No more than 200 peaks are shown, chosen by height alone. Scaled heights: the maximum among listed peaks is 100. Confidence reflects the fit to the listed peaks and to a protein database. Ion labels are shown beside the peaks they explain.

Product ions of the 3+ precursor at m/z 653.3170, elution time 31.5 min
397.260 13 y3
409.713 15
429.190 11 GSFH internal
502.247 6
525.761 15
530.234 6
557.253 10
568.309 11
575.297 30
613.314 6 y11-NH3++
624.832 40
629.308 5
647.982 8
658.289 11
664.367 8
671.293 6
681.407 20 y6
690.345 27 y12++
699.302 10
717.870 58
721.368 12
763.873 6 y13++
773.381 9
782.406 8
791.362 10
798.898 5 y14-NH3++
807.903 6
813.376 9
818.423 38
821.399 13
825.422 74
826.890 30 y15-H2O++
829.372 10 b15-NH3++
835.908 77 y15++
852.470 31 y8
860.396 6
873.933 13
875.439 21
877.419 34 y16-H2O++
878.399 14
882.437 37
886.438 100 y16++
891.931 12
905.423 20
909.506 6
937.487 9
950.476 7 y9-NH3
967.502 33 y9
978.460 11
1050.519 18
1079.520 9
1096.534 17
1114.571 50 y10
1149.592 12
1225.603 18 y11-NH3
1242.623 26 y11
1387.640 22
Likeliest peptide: WTGSFHQFDGNGNLLHK (confident)
Chemical formula: C89H124N26O25 | Calculated monoisotopic mass: 1956.9231 Da | Precursor error: +3.1 ppm | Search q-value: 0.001 | Precursor neutral mass: 1956.929 Da

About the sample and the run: Origin (species): Arabidopsis thaliana. Sample conditions: strain: Col-0; time: 2.5 weeks growth; medium: soil, 16 hour photoperiod. The peptides come from proteins digested with trypsin. Acquisition instrument: Q Exactive.